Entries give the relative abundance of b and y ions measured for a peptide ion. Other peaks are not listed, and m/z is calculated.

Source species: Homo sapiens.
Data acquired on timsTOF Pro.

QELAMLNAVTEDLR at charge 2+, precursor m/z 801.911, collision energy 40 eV
403.230 : 310 = y3; 442.230 : 419 = b4; 532.273 : 567 = y4; 633.320 : 621 = y5; 686.354 : 729 = b6;
803.426 : 270 = y7; 917.469 : 310 = y8; 970.503 : 175 = b9; 1071.550 : 999 = b10; 1161.593 : 526 = y10;
1200.593 : 472 = b11; 1232.630 : 324 = y11; 1345.714 : 135 = y12; 1428.704 : 297 = b13

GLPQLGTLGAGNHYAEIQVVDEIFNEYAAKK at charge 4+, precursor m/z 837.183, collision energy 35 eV
417.282 : 427 = y4; 509.308 : 417 = b5; 542.295 : 815 = y9^2; 606.817 : 388 = y10^2; 667.377 : 204 = b7;
709.388 : 184 = y6; 713.864 : 340 = y12^2; 790.397 : 999 = b16^2; 823.431 : 495 = y7; 846.939 : 727 = b17^2;
970.499 : 175 = y8; 1065.541 : 437 = y18^2; 1188.613 : 252 = b23^2; 1191.092 : 87 = y20^2; 1327.653 : 97 = y11;
1426.721 : 514 = y12

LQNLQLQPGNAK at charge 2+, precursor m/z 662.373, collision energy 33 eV
242.150 : 286 = b2; 332.193 : 130 = y3; 356.193 : 351 = b3; 389.214 : 306 = y4; 469.277 : 261 = b4;
486.267 : 999 = y5; 597.336 : 241 = b5; 614.326 : 286 = y6; 710.420 : 241 = b6; 727.410 : 236 = y7;
838.478 : 161 = b7; 855.468 : 462 = y8; 968.552 : 241 = y9; 1082.595 : 457 = y10; 1177.632 : 397 = b11;
1210.654 : 221 = y11

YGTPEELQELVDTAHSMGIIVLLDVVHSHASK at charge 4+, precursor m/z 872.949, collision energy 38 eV
221.092 : 185 = b2; 305.182 : 201 = y3; 322.140 : 999 = b3; 333.670 : 76 = y6^2; 383.204 : 487 = y7^2;
432.738 : 680 = y8^2; 442.241 : 630 = y4; 490.251 : 285 = y9^2; 529.273 : 453 = y5; 546.793 : 260 = y10^2;
603.336 : 462 = y11^2; 652.870 : 487 = y12^2; 666.332 : 428 = y6; 677.278 : 193 = b6; 709.412 : 210 = y13^2;
765.400 : 386 = y7; 765.954 : 529 = y14^2; 794.464 : 378 = y15^2; 859.985 : 269 = y16^2; 864.469 : 520 = y8;
903.501 : 201 = y17^2; 918.420 : 193 = b8; 951.433 : 353 = b17^2; 972.030 : 386 = y18^2; 979.496 : 168 = y9;
1036.486 : 428 = b19^2; 1092.580 : 101 = y10; 1093.028 : 453 = b20^2; 1115.586 : 218 = y21^2; 1142.562 : 160 = b21^2;
1165.120 : 252 = y22^2; 1205.664 : 269 = y11; 1221.662 : 76 = y23^2; 1304.732 : 84 = y12; 1313.159 : 76 = b24^2;
1417.816 : 403 = y13; 1530.900 : 84 = y14

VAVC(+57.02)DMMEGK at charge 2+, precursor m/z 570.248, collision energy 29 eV
270.181 : 515 = b3; 333.177 : 258 = y3; 430.212 : 494 = b4; 464.217 : 783 = y4; 545.239 : 371 = b5;
595.258 : 422 = y5; 676.279 : 999 = b6; 710.285 : 752 = y6; 870.315 : 793 = y7; 969.384 : 783 = y8;
1040.421 : 566 = y9

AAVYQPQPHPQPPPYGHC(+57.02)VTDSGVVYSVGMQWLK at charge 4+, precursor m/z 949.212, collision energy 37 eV
405.213 : 999 = b4; 533.272 : 768 = b5; 705.375 : 99 = y5; 762.397 : 220 = y6; 948.497 : 362 = y8;
1089.548 : 922 = b10; 1111.560 : 527 = y9; 1292.605 : 307 = b24^2; 1309.697 : 121 = y11; 1342.140 : 494 = b25^2;
1453.751 : 285 = y13; 1518.728 : 307 = y27^2; 1582.758 : 362 = y28^2

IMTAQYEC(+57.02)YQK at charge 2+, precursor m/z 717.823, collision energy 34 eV
245.132 : 968 = b2; 346.180 : 707 = b3; 417.217 : 154 = b4; 438.235 : 999 = y3; 598.265 : 738 = y4;
708.339 : 446 = b6; 727.308 : 738 = y5; 890.371 : 784 = y6; 1018.430 : 738 = y7; 1089.467 : 968 = y8;
1160.475 : 953 = b9; 1190.515 : 692 = y9; 1321.555 : 630 = y10

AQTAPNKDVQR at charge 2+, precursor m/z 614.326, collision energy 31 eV
200.103 : 872 = b2; 301.151 : 500 = b3; 303.178 : 108 = y2; 372.188 : 421 = b4; 402.246 : 735 = y3;
517.273 : 225 = y4; 759.411 : 362 = y6; 826.405 : 323 = b8; 856.464 : 999 = y7; 925.474 : 343 = b9;
927.501 : 539 = y8; 1028.548 : 607 = y9

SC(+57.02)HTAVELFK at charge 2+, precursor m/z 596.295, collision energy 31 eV
294.181 : 677 = y2; 385.129 : 186 = b3; 407.265 : 610 = y3; 486.177 : 559 = b4; 635.376 : 406 = y5;
656.282 : 745 = b6; 706.413 : 999 = y6; 785.325 : 152 = b7; 807.461 : 406 = y7; 898.409 : 152 = b8;
944.520 : 305 = y8

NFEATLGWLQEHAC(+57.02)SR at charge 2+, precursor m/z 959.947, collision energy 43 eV
391.161 : 295 = b3; 422.182 : 577 = y3; 462.198 : 310 = b4; 493.219 : 971 = y4; 563.246 : 661 = b5;
630.278 : 999 = y5; 676.330 : 676 = b6; 733.352 : 408 = b7; 759.320 : 971 = y6; 887.379 : 985 = y7;
919.431 : 127 = b8; 1000.463 : 689 = y8; 1032.515 : 450 = b9; 1186.542 : 155 = y9; 1243.564 : 830 = y10;
1356.648 : 155 = y11; 1426.675 : 450 = b12; 1457.695 : 338 = y12; 1497.712 : 366 = b13; 1528.733 : 436 = y13

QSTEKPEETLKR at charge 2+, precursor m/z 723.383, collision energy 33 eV
446.188 : 968 = b4; 517.346 : 421 = y4; 671.336 : 999 = b6; 872.484 : 172 = y7; 1000.579 : 140 = y8

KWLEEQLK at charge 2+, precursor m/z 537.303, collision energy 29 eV
260.197 : 248 = y2; 315.182 : 305 = b2; 388.255 : 999 = y3; 428.266 : 227 = b3; 517.298 : 269 = y4;
557.308 : 383 = b4; 646.341 : 510 = y5; 686.351 : 333 = b5; 759.425 : 574 = y6; 814.409 : 347 = b6;
927.493 : 198 = b7; 945.504 : 333 = y7

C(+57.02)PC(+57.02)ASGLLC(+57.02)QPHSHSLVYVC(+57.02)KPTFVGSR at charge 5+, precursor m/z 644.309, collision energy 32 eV
258.091 : 165 = b2; 382.208 : 358 = y7^2; 418.121 : 62 = b3; 418.241 : 207 = y4; 446.256 : 152 = y8^2;
489.158 : 83 = b4; 526.271 : 723 = y9^2; 565.309 : 62 = y5; 575.805 : 310 = y10^2; 576.190 : 186 = b5;
633.212 : 379 = b6; 657.337 : 358 = y11^2; 666.357 : 158 = y6; 691.294 : 351 = b12^2; 706.871 : 551 = y12^2;
734.810 : 523 = b13^2; 746.296 : 386 = b7; 763.410 : 648 = y7; 763.413 : 289 = y13^2; 859.380 : 165 = b8;
875.459 : 613 = y15^2; 891.505 : 186 = y8; 918.975 : 999 = y16^2; 987.504 : 455 = y17^2; 1019.411 : 538 = b9;
1034.464 : 393 = b18^2; 1036.031 : 523 = y18^2; 1051.535 : 69 = y9; 1100.060 : 413 = y19^2; 1147.469 : 62 = b10;
1150.604 : 131 = y10; 1313.667 : 234 = y11